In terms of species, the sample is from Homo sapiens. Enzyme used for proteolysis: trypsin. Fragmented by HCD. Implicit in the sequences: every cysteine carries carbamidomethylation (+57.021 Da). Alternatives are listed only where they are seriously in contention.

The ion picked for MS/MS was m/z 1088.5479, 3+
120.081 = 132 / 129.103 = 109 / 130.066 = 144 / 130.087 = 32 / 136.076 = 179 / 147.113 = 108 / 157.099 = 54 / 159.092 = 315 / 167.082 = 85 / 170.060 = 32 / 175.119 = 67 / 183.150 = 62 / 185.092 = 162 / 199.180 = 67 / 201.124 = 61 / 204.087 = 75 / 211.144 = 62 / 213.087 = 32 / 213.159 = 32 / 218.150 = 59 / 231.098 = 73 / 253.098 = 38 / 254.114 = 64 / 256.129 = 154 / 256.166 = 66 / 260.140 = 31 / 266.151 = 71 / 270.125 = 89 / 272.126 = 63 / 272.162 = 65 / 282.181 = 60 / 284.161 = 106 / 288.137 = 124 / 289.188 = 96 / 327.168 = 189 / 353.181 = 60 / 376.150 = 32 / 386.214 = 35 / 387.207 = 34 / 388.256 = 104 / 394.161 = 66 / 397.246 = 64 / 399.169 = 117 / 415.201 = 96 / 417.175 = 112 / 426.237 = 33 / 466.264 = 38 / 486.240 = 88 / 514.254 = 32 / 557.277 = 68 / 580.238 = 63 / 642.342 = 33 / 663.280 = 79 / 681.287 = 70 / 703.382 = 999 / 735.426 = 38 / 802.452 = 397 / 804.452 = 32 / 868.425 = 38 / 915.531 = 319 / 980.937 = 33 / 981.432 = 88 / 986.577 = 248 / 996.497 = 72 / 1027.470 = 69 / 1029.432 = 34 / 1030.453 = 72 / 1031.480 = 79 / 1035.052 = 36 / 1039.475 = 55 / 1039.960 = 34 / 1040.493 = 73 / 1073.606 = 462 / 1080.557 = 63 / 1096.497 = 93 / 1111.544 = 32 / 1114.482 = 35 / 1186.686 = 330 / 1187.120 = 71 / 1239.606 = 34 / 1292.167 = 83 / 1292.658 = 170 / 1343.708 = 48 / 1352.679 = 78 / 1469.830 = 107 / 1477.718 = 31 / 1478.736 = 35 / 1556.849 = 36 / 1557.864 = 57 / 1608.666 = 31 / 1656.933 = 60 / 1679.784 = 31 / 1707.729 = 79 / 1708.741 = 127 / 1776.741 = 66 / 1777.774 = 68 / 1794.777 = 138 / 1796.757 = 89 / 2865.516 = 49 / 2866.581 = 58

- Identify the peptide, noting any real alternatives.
  * WTEYTPDPNHGFYVSPSVLSALVPSMVAAK [0.99]

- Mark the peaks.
  imm F (120.08); y1-H2O (129.10); y1-NH3 (130.09); imm Y (136.08); y1 (147.11); int(SP-CO) (157.10); imm W (159.09); int(SP-H2O) (167.08); int(SP) (185.09); y2-NH3 (201.12); int(PD) (213.09); int(VL) (213.16); y2 (218.15); int(TE) (231.10); int(SPS-H2O) (254.11); a2 (260.14); int(VSP-H2O) (266.15); b2-H2O (270.13); int(SPS) (272.13); y3-NH3 (272.16); int(VSP) (284.16); b2 (288.14); y3 (289.19); int(TEY-H2O) (376.15); y4 (388.26); int(TEY) (394.16); int(PSVL) (397.25); b3-H2O (399.17); int(VPSM) (415.20); b3 (417.18); int(PSMVA) (486.24); int(PSMVAA) (557.28); b4 (580.24); b5-H2O (663.28); b5 (681.29); y7 (703.38); y15++ (735.43); y8 (802.45); y9 (915.53); b17-H2O++ (980.94); b17-NH3++ (981.43); y10 (986.58); b18-H2O++ (1030.45); b18++ (1039.48); y11 (1073.61); y12 (1186.69); y25++ (1292.17); y25++ M+1 (1292.66); y15 (1469.83); y16 (1556.85); y16 M+1 (1557.86); b13 (1608.67); b14 (1707.73); b14 M+1 (1708.74); b15-H2O (1776.74); b15-NH3 (1777.77); b15 (1794.78)

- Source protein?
  GPI-anchor transamidase component PIGT (PIGT, Q969N2), residues 453 to 482.

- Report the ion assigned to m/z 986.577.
  The ion at m/z 986.577 is y10, corresponding to the last 10 residues (ALVPSMVAAK), charge 1+.